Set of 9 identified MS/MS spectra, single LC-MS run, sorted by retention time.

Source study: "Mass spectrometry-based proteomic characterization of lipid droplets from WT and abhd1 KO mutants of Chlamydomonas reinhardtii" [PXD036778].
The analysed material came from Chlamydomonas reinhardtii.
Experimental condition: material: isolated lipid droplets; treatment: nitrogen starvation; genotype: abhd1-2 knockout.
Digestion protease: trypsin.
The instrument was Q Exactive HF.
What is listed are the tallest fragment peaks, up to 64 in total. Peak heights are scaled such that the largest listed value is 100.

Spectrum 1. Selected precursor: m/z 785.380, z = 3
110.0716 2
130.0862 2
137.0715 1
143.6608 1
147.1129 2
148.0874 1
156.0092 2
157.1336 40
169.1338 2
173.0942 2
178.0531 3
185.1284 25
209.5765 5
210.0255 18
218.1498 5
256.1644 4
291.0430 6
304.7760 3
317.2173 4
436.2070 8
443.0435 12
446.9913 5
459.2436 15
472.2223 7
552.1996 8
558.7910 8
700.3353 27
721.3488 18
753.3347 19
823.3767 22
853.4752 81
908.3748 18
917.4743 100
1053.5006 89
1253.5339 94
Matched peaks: y1 +K (147.1129); y2 +A (218.1498); y3 +V (317.2173); y6 +M[Oxidation]EQ (721.3488); y8 +PV (917.4743); y8 2+ (459.2436); b2 +AI (185.1284); b3 +A (256.1644); y1-NH3 (130.0862); y8-CH4SO (853.4752); a2 (157.1336); int PVM[Oxidation]EQV (700.3353); H immonium (110.0716)
What it could be: {"AIATEEHDNKQAEPVM[Oxidation]EQVAK": 0.90}

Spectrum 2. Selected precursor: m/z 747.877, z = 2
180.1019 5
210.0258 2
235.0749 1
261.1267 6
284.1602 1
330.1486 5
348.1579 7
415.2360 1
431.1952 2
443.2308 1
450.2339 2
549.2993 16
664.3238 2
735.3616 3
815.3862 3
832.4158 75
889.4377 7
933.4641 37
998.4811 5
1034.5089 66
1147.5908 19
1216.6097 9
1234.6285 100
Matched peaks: y4 (450.2339); y5 +V (549.2993); y6 +D (664.3238); y7 +A (735.3616); y8 +P (832.4158); y9 +T (933.4641); y10 +T (1034.5089); y11 +L (1147.5908); y12 +S (1234.6285); b2 +IM[Oxidation] (261.1267); b3 +S (348.1579); y8-NH3 (815.3862); y12-H2O (1216.6097); b3-CH4SO (284.1602); b3-H2O (330.1486); b4-H2O (443.2308); int M[Oxidation]S (235.0749)
What it could be: {"IM[Oxidation]SLTTPADVSSTR": 0.99}

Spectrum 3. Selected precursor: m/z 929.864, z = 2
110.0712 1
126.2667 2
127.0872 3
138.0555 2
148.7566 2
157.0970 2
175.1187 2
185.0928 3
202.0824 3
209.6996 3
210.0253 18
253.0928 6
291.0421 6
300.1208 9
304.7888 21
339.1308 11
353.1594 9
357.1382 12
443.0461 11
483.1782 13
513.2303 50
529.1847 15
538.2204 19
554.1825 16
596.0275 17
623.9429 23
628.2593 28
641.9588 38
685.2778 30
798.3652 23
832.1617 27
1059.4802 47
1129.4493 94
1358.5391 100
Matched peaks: y4 (513.2303); y5 +D (628.2593); y6 +G (685.2778); y7 +L (798.3652); y10 +SED (1129.4493); y13 +GGD (1358.5391); b3 +SGG (202.0824); b6-H2O (483.1782); int PS-CO (157.0970); int PS (185.0928); int DH (253.0928); int PSD (300.1208); int GPSD (357.1382); H immonium (110.0712)
What it could be: {"SGGPSDGGDSEDLGDHDEL": 0.90}

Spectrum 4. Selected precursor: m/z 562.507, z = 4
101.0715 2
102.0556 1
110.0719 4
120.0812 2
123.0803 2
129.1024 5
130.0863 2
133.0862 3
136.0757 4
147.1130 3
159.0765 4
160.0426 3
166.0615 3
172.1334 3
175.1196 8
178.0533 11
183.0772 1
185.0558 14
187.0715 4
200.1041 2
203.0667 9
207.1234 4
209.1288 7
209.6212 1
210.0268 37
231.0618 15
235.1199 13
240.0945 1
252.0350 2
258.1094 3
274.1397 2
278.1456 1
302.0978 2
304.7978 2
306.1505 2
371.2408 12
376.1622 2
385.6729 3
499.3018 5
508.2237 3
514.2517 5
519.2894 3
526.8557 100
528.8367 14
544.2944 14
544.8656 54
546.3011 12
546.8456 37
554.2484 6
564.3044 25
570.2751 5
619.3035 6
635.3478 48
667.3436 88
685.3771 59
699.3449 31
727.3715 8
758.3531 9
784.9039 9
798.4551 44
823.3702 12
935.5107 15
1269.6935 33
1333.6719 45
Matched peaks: y1 +R (175.1196); y3 +PV (371.2408); y4 +Q (499.3018); y5 +W (685.3771); y6 +L (798.4551); y7 +H (935.5107); y11 2+ (699.3449); b2 +DD (231.0618); b3 +A (302.0978); y11-CH4SO 2+ (667.3436); a2 (203.0667); int ADA (258.1094); Q immonium (101.0715); H immonium (110.0719)
What it could be: {"DDADAQPHPM[Oxidation]M[Oxidation]AHLWQPVR": 0.99}

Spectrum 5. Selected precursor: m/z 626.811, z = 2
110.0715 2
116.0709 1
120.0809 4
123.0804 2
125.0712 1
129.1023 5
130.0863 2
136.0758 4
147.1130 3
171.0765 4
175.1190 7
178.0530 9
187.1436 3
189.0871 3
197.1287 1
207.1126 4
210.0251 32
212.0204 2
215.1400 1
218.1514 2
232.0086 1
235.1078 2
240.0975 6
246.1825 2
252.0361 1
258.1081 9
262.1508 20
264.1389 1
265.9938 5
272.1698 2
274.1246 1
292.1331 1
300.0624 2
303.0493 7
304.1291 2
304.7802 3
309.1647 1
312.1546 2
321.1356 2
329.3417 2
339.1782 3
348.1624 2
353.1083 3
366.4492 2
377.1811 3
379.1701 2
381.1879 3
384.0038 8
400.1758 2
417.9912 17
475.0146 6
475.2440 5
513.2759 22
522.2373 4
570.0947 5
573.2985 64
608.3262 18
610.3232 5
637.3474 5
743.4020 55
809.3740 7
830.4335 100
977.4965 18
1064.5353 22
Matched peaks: y1 +R (175.1190); y2 +S (262.1508); y3 +D (377.1811); y5 +PV (573.2985); y7 +GL (743.4020); y8 +S (830.4335); y9 +F (977.4965); y10 +S (1064.5353); b2 +ST (189.0871); b2-H2O (171.0765); b3-H2O (258.1081); int PV (197.1287); int SF-CO (207.1126); int SF (235.1078); int PVD (312.1546); F immonium (120.0809)
What it could be: {"STSFSGLPVDSR": 0.99}

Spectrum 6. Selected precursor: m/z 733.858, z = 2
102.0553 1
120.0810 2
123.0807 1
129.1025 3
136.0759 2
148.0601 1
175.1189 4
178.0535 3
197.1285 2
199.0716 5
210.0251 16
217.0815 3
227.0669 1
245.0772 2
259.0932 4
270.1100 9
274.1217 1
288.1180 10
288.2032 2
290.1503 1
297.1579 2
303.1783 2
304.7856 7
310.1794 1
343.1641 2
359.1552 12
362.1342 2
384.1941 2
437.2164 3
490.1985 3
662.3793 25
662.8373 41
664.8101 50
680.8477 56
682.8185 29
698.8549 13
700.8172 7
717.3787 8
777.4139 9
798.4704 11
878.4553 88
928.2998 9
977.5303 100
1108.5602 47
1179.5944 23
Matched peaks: y1 +R (175.1189); y6 (662.3793); y7 +D (777.4139); y8 +T (878.4553); y9 +V (977.5303); y10 +M (1108.5602); y11 +A (1179.5944); b2 +DT (217.0815); b3 +A (288.1180); b4 +A (359.1552); b5 +M (490.1985); b2-H2O (199.0716); b3-H2O (270.1100); int AAM (274.1217)
What it could be: {"DTAAMVTDTIATTR": 0.90}

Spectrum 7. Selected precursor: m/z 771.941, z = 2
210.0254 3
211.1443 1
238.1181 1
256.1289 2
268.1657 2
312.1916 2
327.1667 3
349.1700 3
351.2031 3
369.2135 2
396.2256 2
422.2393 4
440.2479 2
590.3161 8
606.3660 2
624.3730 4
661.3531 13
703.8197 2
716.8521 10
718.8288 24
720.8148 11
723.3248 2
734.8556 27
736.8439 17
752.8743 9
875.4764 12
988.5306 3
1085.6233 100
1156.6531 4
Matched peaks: y3 +SDK (349.1700); y6 +GAI (590.3161); y7 +A (661.3531); y9 +TI (875.4764); y11 +PL (1085.6233); y12 +A (1156.6531); b3-H2O (268.1657); b4-H2O (369.2135); b5-H2O (440.2479); int PL (211.1443); int PLT (312.1916)
What it could be: {"LATTAPLTIAGAISDK": 0.90}

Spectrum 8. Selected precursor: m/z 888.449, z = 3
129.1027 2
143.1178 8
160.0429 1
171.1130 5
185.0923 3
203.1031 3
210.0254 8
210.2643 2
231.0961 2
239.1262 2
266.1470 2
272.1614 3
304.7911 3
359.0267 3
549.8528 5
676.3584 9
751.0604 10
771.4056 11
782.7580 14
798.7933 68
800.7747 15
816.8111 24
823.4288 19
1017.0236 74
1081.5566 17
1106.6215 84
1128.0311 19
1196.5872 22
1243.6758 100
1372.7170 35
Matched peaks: y6 (676.3584); y7 +F (823.4288); y10 +GLI (1106.6215); y11 +H (1243.6758); y12 +E (1372.7170); y18 2+ (1017.0236); y19 2+ +E (1081.5566); y21 2+ +TE (1196.5872); b2 +AV (171.1130); b3 +T (272.1614); a2 (143.1178); int TT-H2O (185.0923); int TT (203.1031); int TE (231.0961)
What it could be: {"AVTTEEGEQFAKEHGLIFLETSAR": 0.90}

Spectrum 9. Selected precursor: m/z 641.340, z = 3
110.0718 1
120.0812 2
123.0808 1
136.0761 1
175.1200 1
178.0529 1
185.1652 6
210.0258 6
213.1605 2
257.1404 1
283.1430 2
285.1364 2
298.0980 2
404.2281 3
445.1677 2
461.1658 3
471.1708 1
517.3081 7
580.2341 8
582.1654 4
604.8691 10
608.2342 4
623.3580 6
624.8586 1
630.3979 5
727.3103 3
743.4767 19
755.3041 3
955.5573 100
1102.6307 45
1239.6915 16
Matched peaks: y1 +R (175.1200); y3 +TQ (404.2281); y4 +L (517.3081); y5 +L (630.3979); y6 +L (743.4767); y8 +PD (955.5573); y9 +F (1102.6307); y10 +H (1239.6915); b2 +VL (213.1605); a2 (185.1652); int HF-CO (257.1404); int HF (285.1364); int C[Carbamidomethyl]H (298.0980); int C[Carbamidomethyl]HF (445.1677); int YC[Carbamidomethyl]H (461.1658); int FYC[Carbamidomethyl] (471.1708); int FYC[Carbamidomethyl]H (608.2342); H immonium (110.0718); F immonium (120.0812); Y immonium (136.0761)
What it could be: {"VLFYC[Carbamidomethyl]HFPDLLLTQR": 0.99}